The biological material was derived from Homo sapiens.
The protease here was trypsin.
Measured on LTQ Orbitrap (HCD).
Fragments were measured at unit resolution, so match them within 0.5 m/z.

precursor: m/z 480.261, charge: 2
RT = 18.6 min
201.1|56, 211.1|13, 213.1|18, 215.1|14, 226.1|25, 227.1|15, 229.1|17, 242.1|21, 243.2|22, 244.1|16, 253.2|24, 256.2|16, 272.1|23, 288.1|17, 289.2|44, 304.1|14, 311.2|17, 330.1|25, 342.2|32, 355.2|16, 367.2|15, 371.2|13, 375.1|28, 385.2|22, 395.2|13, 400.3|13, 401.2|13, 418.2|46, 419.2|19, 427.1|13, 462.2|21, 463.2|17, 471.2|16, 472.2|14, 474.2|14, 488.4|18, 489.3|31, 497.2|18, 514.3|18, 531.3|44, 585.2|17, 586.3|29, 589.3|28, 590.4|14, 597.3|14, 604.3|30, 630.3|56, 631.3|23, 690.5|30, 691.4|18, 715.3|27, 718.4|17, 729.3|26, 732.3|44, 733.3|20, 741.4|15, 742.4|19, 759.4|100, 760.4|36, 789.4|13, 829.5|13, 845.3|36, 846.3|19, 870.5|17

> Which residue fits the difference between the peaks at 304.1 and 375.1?
Between the peaks lies a gap of 71.0, matching alanine (A), for which the residue mass is 71.0.

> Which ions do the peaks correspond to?
y2 +ER at 304.1 | y3 +A at 375.1 | y4 +V at 474.2 | y5 +S(fo) at 589.3 | y7 +AV at 759.4 | b2 +IS at 201.1 | b3 +A at 272.1 | b4 +V at 371.2 | b6 +S(fo)V at 585.2 | y7-H2O at 741.4 | y7-NH3 at 742.4 | y8-NH3 at 829.5 | precursor-H2O 2+ at 471.2 | y5 M+1 at 590.4 | y7 M+1 at 760.4

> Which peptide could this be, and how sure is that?
ISAVS(fo)VAER 90%; SIEVIENR 5%
Different peptides fit this precursor.

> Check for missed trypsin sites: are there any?
None.